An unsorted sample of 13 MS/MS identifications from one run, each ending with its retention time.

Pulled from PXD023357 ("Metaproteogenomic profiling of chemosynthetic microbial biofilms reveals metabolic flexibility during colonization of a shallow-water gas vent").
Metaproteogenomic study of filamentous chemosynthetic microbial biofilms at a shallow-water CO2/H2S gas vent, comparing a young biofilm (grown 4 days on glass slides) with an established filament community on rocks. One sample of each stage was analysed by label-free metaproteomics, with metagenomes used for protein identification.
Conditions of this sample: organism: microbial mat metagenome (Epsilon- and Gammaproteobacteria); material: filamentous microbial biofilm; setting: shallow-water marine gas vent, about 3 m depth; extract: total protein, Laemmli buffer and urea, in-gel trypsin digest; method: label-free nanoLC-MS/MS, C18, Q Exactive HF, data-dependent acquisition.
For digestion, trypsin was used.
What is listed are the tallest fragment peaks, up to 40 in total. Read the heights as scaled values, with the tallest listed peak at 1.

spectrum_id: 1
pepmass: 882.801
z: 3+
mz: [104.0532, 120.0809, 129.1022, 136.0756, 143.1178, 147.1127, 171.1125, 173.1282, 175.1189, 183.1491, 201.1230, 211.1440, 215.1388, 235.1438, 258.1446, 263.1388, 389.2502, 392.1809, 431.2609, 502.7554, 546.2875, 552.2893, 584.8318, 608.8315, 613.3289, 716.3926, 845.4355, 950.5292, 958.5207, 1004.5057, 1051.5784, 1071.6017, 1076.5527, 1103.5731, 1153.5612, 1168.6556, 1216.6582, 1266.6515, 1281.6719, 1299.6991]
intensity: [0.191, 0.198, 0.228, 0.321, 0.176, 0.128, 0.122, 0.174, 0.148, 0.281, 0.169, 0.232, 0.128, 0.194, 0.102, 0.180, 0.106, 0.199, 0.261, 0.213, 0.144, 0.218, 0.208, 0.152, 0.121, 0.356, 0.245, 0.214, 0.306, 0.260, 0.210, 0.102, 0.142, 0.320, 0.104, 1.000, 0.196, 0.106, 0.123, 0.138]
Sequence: VYEVGKEQAVLMMPILEGLDGVQK 99%
Fragment ions:
147.1127,y1+
431.2609,y4+
546.2875,y5+
716.3926,y7+
845.4355,y8+
958.5207,y9+
1071.6017,y10+
1168.6556,y11+
584.8318,y11++
1299.6991,y12+
263.1388,b2+
392.1809,b3+
1004.5057,b9+
502.7554,b9++
1103.5731,b10+
552.2893,b10++
1216.6582,b11+
608.8315,b11++
129.1022,y1-H2O+
258.1446,y2-NH3+
235.1438,a2+
143.1178,internal AV-CO
171.1125,internal AV
183.1491,internal PI-CO
211.1440,internal PI
104.0532,Imm-M
136.0756,Imm-Y
Retention time: 151.2 min

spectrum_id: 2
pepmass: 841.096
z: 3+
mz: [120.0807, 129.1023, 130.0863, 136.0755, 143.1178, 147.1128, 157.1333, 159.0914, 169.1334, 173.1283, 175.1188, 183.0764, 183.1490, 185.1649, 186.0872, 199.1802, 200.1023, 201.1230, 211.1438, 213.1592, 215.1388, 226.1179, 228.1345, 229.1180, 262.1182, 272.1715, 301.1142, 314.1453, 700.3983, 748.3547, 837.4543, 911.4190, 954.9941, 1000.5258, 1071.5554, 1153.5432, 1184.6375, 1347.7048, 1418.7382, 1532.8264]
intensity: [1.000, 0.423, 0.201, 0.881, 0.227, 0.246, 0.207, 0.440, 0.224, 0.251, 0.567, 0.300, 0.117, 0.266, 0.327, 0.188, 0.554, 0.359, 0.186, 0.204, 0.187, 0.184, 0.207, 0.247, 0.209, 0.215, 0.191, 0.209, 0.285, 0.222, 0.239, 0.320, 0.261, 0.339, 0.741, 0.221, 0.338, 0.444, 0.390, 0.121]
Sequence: AQNADLYDVLAYIAYHSEIVPR 99%
Fragment ions:
175.1188,y1+
272.1715,y2+
700.3983,y6+
837.4543,y7+
1000.5258,y8+
1071.5554,y9+
1184.6375,y10+
1347.7048,y11+
1418.7382,y12+
954.9941,y16++
200.1023,b2+
314.1453,b3+
183.0764,b2-NH3+
185.1649,internal VL-CO
186.0872,internal NA
201.1230,internal DL-CO
213.1592,internal VL
229.1180,internal DL
301.1142,internal NAD
136.0755,Imm-Y
Retention time: 164.5 min

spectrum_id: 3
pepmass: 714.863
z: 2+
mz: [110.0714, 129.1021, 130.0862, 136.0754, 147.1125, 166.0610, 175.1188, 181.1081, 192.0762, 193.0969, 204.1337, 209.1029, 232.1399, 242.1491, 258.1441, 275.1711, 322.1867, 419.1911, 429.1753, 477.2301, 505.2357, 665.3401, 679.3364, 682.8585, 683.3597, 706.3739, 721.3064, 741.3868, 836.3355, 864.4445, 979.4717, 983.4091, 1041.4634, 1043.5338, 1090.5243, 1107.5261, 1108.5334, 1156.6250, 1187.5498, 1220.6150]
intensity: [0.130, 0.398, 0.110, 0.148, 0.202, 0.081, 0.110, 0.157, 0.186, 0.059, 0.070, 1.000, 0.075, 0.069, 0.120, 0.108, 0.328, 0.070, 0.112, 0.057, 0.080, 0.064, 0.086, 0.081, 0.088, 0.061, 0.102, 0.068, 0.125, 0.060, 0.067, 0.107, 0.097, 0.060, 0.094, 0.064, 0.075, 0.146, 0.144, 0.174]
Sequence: AHLQDSLM(ox)EIQK 99%
Fragment ions:
147.1125,y1+
275.1711,y2+
864.4445,y7+
979.4717,y8+
1107.5261,y9+
1220.6150,y10+
679.3364,y11++
209.1029,b2+
322.1867,b3+
1041.4634,b9+
129.1021,y1-H2O+
130.0862,y1-NH3+
258.1441,y2-NH3+
1043.5338,y9-CH4SO+
181.1081,a2+
682.8585,precursor-CH4SO++
242.1491,internal LQ
110.0714,Imm-H
683.3597,precursor-CH4SO++ isotope
1108.5334,y9+ isotope
Retention time: 64.0 min

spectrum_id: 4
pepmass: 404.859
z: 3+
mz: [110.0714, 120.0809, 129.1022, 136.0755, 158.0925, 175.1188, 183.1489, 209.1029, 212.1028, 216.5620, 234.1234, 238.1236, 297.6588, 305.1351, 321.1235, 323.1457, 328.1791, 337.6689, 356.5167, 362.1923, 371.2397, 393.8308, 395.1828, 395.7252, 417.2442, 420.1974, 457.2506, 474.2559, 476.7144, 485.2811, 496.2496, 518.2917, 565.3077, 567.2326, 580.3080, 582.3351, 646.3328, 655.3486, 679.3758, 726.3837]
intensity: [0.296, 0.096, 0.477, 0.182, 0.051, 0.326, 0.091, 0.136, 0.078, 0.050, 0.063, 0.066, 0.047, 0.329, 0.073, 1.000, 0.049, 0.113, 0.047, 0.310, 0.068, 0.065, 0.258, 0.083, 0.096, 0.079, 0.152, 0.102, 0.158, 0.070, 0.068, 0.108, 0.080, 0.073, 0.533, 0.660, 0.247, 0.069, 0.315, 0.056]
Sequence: HANPM(ox)PNLM(ox)R 99%
Fragment ions:
175.1188,y1+
646.3328,y5+
209.1029,b2+
323.1457,b3+
420.1974,b4+
567.2326,b5+
158.0925,y1-NH3+
371.2397,y3-CH4SO+
485.2811,y4-CH4SO+
582.3351,y5-CH4SO+
305.1351,b3-H2O+
110.0714,Imm-H
Retention time: 38.0 min

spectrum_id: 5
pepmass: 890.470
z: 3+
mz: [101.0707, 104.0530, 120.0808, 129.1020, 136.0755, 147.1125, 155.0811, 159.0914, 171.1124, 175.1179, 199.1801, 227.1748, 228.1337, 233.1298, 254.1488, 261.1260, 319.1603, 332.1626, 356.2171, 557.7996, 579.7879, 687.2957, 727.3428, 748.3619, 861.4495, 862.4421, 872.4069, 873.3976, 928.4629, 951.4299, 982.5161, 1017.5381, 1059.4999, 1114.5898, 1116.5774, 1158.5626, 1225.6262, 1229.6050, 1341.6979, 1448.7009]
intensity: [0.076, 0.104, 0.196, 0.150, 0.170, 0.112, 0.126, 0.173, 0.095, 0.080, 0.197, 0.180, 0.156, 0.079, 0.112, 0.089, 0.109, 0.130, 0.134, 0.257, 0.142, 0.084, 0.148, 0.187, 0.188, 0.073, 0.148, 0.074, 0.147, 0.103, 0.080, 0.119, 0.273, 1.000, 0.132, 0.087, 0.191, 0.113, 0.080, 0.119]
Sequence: ILEIDTENMVAVVQPGVINMDLQK 99%
Fragment ions:
147.1125,y1+
748.3619,y6+
861.4495,y7+
1017.5381,y9+
1114.5898,y10+
557.7996,y10++
227.1748,b2+
356.2171,b3+
928.4629,b8+
1059.4999,b9+
1158.5626,b10+
1229.6050,b11+
129.1020,y1-H2O+
1225.6262,y11-NH3+
199.1801,a2+
155.0811,internal PG
171.1124,internal VA
228.1337,internal VQ
254.1488,internal PGV
101.0707,Imm-Q
104.0530,Imm-M
Retention time: 148.9 min

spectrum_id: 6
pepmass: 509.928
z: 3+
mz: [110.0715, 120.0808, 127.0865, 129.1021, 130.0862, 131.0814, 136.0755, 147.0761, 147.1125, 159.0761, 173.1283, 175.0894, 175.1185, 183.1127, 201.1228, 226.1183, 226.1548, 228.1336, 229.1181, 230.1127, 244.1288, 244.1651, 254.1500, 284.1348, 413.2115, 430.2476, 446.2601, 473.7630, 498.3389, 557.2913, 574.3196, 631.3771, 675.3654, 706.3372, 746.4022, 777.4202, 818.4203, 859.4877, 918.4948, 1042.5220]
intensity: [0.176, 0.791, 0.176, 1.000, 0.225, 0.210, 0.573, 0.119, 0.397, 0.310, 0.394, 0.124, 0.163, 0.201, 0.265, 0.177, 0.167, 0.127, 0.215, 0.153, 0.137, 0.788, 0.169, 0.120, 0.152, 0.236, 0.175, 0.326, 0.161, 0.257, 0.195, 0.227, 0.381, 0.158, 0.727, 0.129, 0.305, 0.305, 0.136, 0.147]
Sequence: LDKEYGFTQTTPK 99%
Fragment ions:
147.1125,y1+
244.1651,y2+
446.2601,y4+
574.3196,y5+
675.3654,y6+
1042.5220,y9+
229.1181,b2+
706.3372,b6+
129.1021,y1-H2O+
130.0862,y1-NH3+
226.1548,y2-H2O+
557.2913,y5-NH3+
201.1228,a2+
230.1127,internal TQ
244.1288,internal DK
120.0808,Imm-F
136.0755,Imm-Y
Retention time: 57.5 min

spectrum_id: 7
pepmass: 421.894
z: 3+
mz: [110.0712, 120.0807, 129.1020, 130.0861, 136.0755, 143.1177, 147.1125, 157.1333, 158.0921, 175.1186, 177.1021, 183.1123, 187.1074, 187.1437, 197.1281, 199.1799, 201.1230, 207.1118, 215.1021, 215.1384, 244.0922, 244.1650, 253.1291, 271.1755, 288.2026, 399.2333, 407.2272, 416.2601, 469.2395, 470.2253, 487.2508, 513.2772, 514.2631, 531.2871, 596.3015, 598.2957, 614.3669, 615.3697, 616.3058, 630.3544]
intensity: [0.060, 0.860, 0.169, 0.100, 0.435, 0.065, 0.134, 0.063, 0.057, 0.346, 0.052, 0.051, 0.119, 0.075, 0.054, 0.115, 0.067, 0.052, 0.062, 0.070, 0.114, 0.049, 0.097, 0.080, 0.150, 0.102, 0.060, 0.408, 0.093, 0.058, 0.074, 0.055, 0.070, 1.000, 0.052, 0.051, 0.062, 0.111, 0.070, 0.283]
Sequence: QSTLGFVDQLR 99%
Fragment ions:
175.1186,y1+
288.2026,y2+
416.2601,y3+
531.2871,y4+
630.3544,y5+
487.2508,b5+
158.0921,y1-NH3+
271.1755,y2-NH3+
399.2333,y3-NH3+
513.2772,y4-H2O+
514.2631,y4-NH3+
469.2395,b5-H2O+
470.2253,b5-NH3+
616.3058,b6-H2O+
187.1074,internal VD-CO
187.1437,internal TL-CO
197.1281,internal TL-H2O
215.1021,internal VD
215.1384,internal TL
244.0922,internal DQ
120.0807,Imm-F
Retention time: 118.3 min

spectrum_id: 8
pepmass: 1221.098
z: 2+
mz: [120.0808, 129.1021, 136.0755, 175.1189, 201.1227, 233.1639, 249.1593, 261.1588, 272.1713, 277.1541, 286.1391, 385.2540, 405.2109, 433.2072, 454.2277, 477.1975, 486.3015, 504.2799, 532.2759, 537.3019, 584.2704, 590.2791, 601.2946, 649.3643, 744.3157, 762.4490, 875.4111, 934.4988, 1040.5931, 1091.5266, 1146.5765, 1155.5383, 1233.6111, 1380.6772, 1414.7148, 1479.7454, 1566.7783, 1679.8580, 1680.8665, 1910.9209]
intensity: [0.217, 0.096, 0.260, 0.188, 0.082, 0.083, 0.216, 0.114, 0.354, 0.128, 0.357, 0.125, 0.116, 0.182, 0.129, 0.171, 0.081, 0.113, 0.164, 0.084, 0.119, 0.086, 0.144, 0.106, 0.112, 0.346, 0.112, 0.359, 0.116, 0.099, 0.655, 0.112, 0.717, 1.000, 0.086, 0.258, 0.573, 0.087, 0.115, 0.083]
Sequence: GDLFVDDISVFSPDGDIYTLPR 99%
Fragment ions:
175.1189,y1+
272.1713,y2+
385.2540,y3+
486.3015,y4+
649.3643,y5+
762.4490,y6+
934.4988,y8+
1146.5765,y10+
1233.6111,y11+
1380.6772,y12+
1479.7454,y13+
1566.7783,y14+
1679.8580,y15+
286.1391,b3+
433.2072,b4+
532.2759,b5+
875.4111,b8+
744.3157,b7-H2O+
405.2109,a4+
504.2799,a5+
201.1227,internal IS
233.1639,internal LF-CO
249.1593,internal IY-CO
261.1588,internal LF
277.1541,internal IY
477.1975,internal FVDD
120.0808,Imm-F
136.0755,Imm-Y
1680.8665,y15+ isotope
Retention time: 154.2 min

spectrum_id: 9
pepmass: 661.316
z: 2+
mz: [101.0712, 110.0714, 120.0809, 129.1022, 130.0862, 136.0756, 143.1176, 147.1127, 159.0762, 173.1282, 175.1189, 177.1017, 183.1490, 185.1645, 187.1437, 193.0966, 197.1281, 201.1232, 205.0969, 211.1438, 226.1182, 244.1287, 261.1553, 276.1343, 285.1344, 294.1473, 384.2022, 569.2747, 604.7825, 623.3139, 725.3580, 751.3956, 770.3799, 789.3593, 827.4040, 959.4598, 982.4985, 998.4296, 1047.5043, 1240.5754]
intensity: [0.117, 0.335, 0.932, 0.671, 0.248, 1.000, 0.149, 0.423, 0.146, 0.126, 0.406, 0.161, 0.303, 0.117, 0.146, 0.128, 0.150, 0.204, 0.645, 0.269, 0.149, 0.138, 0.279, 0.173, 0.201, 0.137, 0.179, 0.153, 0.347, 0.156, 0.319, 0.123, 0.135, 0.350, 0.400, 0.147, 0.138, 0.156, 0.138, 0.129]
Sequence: FGASGLGYFQM(ox)K 99%
Fragment ions:
147.1127,y1+
294.1473,y2+
569.2747,y4+
789.3593,y6+
959.4598,y8+
205.0969,b2+
276.1343,b3+
129.1022,y1-H2O+
130.0862,y1-NH3+
725.3580,y6-CH4SO+
982.4985,y9-CH4SO+
177.1017,a2+
159.0762,internal AS
101.0712,Imm-Q
120.0809,Imm-F
136.0756,Imm-Y
Retention time: 106.7 min

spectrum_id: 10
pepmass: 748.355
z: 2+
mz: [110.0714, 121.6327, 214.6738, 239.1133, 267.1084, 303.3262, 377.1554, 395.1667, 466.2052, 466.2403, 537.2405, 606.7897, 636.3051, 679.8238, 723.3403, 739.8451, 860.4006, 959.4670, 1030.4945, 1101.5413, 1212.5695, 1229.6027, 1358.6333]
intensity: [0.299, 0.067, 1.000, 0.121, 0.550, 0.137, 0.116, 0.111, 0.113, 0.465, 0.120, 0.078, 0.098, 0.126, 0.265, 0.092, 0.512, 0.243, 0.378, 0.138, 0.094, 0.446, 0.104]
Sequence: HEQAAVHAADGFSR 99%
Fragment ions:
466.2403,y4+
723.3403,y7+
860.4006,y8+
959.4670,y9+
1101.5413,y11+
1229.6027,y12+
1358.6333,y13+
679.8238,y13++
267.1084,b2+
395.1667,b3+
466.2052,b4+
537.2405,b5+
636.3051,b6+
1212.5695,y12-NH3+
606.7897,y12-NH3++
377.1554,b3-H2O+
239.1133,a2+
739.8451,precursor-NH3++
110.0714,Imm-H
Retention time: 36.7 min

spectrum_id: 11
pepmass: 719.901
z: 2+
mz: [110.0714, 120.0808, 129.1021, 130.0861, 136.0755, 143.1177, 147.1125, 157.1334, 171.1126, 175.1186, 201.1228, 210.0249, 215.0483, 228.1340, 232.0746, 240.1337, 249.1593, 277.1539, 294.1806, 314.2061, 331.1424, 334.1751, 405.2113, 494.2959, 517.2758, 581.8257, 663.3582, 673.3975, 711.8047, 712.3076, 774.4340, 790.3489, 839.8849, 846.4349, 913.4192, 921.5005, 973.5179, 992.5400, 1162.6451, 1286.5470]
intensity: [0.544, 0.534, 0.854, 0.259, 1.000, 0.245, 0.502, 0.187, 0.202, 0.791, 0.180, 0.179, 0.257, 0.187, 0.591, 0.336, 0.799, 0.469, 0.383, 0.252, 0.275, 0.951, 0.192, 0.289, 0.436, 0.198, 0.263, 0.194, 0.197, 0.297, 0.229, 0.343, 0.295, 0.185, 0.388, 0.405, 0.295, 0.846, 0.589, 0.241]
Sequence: IYGIAFADKEALK 99%
Fragment ions:
147.1125,y1+
774.4340,y7+
921.5005,y8+
992.5400,y9+
1162.6451,y11+
581.8257,y11++
663.3582,y12++
277.1539,b2+
334.1751,b3+
129.1021,y1-H2O+
130.0861,y1-NH3+
314.2061,y3-NH3+
249.1593,a2+
143.1177,internal GI-CO
171.1126,internal GI
405.2113,internal YGIA
120.0808,Imm-F
136.0755,Imm-Y
Retention time: 109.0 min

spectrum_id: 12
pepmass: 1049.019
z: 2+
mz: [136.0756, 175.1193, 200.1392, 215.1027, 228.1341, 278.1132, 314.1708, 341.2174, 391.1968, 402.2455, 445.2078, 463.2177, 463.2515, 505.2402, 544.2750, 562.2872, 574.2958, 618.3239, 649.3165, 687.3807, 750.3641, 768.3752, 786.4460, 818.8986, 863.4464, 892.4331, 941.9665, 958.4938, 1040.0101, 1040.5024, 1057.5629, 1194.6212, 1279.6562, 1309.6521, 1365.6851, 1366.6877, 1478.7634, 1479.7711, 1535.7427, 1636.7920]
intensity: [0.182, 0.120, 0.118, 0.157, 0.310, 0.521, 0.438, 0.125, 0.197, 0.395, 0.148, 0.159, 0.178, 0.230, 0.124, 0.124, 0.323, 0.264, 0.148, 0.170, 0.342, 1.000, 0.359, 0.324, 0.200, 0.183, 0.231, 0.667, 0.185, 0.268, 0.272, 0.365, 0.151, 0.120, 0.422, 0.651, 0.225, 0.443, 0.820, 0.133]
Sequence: VDVFTPEDHVGDVIGDLNR 99%
Fragment ions:
175.1193,y1+
402.2455,y3+
574.2958,y5+
687.3807,y6+
786.4460,y7+
958.4938,y9+
1057.5629,y10+
1194.6212,y11+
1309.6521,y12+
1535.7427,y14+
768.3752,y14++
1636.7920,y15+
818.8986,y15++
892.4331,y16++
941.9665,y17++
215.1027,b2+
314.1708,b3+
562.2872,b5+
544.2750,b5-H2O+
1040.0101,precursor-H2O++
1040.5024,precursor-NH3++
200.1392,internal LN-CO
228.1341,internal LN
463.2177,internal DVFT
Retention time: 131.2 min

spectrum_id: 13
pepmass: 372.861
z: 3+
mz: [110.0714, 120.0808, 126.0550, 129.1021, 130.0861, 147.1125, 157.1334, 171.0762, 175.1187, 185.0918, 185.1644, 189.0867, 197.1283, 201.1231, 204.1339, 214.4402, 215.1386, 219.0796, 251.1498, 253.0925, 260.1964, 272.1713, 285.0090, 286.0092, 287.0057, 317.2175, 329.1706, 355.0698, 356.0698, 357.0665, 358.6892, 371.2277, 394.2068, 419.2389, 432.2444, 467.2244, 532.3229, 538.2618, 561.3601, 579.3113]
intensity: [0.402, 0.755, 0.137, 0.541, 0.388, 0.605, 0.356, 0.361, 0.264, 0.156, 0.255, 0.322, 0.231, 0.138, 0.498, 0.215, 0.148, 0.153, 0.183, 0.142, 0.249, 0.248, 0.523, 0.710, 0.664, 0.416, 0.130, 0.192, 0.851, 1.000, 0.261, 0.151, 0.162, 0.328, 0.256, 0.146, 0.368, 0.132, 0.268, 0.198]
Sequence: SELAHFDGLK 98%
Fragment ions:
147.1125,y1+
260.1964,y2+
317.2175,y3+
432.2444,y4+
579.3113,y5+
358.6892,y6++
394.2068,y7++
538.2618,b5+
129.1021,y1-H2O+
130.0861,y1-NH3+
189.0867,a2+
110.0714,Imm-H
120.0808,Imm-F
Retention time: 73.7 min